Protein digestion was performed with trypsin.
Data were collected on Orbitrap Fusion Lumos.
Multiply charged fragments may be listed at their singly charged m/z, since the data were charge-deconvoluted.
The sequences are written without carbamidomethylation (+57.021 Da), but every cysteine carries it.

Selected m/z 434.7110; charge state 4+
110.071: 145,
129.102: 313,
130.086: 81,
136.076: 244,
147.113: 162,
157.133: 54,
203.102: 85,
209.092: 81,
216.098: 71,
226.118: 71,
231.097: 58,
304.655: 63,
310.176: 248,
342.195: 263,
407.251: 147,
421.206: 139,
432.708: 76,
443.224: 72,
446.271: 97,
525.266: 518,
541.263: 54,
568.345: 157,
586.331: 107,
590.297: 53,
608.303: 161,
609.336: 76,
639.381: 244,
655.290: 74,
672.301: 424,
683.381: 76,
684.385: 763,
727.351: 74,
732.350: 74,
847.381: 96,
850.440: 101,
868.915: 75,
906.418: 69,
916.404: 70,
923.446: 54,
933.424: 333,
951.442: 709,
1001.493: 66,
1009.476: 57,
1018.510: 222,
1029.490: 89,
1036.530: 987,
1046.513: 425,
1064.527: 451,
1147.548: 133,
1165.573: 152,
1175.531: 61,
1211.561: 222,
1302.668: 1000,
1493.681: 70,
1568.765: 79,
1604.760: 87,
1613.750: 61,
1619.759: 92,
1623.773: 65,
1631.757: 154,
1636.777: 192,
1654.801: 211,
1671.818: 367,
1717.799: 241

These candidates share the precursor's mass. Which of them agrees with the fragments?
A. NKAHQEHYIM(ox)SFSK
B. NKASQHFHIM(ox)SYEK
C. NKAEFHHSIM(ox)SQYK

Which one? C, NKAEFHHSIM(ox)SQYK.

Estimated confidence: 0.99
Explained peaks:
y_1	147.113
y_2	310.176
y_4	525.266
y_5	672.301
y_8	1009.476
y_12	1493.681
y_13^3	541.263
b_4	443.224
b_5	590.297
b_6	727.351
b_7^2	432.708
b_8	951.442
b_9	1064.527
b_10	1211.561
y_1-H2O	129.102
y_1-NH3	130.086
y_3-NH3	421.206
y_5-CH4SO	608.303
y_13-NH3	1604.760
b_2-NH3	226.118
b_7-NH3	847.381
b_8-H2O	933.424
b_9-H2O	1046.513
a_8	923.446
a_9	1036.530
imm H	110.071
imm Y	136.076